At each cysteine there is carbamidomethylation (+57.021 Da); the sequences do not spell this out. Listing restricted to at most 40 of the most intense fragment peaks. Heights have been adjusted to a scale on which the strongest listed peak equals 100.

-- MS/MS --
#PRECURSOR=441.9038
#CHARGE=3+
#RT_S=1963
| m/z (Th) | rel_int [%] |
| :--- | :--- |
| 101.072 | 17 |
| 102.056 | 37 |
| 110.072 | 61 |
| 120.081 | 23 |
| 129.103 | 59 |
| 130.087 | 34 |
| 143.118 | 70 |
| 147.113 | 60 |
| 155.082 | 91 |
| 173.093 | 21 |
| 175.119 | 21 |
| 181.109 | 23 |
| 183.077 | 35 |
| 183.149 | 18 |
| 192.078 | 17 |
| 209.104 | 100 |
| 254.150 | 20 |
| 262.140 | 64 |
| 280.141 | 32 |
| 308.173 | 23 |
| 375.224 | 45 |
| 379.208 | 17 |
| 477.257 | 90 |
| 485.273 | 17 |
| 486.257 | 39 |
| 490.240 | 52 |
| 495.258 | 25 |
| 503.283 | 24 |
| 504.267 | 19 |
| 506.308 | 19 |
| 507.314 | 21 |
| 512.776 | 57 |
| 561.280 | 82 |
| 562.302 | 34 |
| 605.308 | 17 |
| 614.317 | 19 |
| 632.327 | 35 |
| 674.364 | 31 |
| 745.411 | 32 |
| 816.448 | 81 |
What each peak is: 209.104 (internal AH), 477.257 (y8++), 561.280 (b6-H2O), 816.448 (y7), 262.140 (y2), 110.072 (imm. H), 147.113 (y1), 129.103 (y1-H2O), 512.776 (y9++), 490.240 (b5-H2O), 375.224 (y3), 486.257 (y4-NH3), 102.056 (a1), 183.077 (b2-H2O), 632.327 (y5), 130.087 (y1-NH3), 745.411 (y6), 280.141 (internal AHA), 674.364 (b7-H2O), 503.283 (y4), 308.173 (internal VAH), 181.109 (internal AH-CO), 173.093 (a2), 614.317 (y5-H2O), 504.267 (y9-NH3++), 485.273 (y4-H2O), 101.072 (imm. Q), 379.208 (internal AVAH)
Matches:
#1 EAVAHAIEQLDK: 99%
PTMs: none
Precursor mass error: +4.9 ppm
Share of listed intensity explained: 76%
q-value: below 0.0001
Precursor neutral mass: 1322.690 Da

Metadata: The sample derives from Burkholderia sp. H5.7(2011). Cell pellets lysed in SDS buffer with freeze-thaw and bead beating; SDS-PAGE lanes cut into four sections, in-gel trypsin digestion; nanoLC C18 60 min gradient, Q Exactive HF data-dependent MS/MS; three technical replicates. Sample details: strain: SRS-46; genome: SAMN08567954; material: cells; treatment: untreated (no uranium); dose: 0 µM uranium; time: 1 day; medium: 4 M medium with 0.04% yeast extract. The peptides result from digestion with trypsin.